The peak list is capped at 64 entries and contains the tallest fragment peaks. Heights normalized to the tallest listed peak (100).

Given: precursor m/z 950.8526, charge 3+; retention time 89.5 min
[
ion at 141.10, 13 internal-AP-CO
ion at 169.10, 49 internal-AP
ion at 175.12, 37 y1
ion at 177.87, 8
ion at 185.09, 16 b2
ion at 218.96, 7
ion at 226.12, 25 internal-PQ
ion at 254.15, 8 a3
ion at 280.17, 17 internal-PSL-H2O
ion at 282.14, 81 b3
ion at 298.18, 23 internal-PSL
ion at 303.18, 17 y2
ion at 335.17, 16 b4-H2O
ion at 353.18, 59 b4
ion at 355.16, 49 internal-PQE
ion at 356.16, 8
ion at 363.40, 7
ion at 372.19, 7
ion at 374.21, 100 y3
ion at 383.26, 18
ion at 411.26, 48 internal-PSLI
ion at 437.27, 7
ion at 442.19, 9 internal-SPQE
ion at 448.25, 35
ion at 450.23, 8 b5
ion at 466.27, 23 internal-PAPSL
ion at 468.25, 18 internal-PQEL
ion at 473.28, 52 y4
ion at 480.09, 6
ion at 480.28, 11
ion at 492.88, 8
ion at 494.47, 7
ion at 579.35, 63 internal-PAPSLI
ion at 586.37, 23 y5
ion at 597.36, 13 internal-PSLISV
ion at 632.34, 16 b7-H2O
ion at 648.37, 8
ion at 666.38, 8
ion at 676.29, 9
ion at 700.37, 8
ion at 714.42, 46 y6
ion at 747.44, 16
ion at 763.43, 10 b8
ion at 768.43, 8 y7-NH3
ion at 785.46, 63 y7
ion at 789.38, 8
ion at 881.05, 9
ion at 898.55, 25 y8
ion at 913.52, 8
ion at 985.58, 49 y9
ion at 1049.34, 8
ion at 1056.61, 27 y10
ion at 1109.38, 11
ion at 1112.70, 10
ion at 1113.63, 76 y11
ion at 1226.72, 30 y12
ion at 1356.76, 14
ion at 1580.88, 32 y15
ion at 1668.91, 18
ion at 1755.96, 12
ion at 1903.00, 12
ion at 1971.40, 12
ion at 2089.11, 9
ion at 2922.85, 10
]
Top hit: (ac)-AAPAPSLISVFSSPQELGASLAQLVAQR, 0.99
Elemental formula: C127H208N34O40 | Theoretical neutral mass: 2849.5287 Da | Mass error: +2.5 ppm | Intensity explained: 78% | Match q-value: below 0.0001 | Residues the ladder does not order: A1-A2, S6-I8, S9-S13, P14-E16

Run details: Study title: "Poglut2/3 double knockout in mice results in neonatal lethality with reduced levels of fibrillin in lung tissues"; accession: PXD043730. Organism of origin: Mus musculus. Digestion: trypsin. Instrument: Q Exactive; fragmentation: HCD.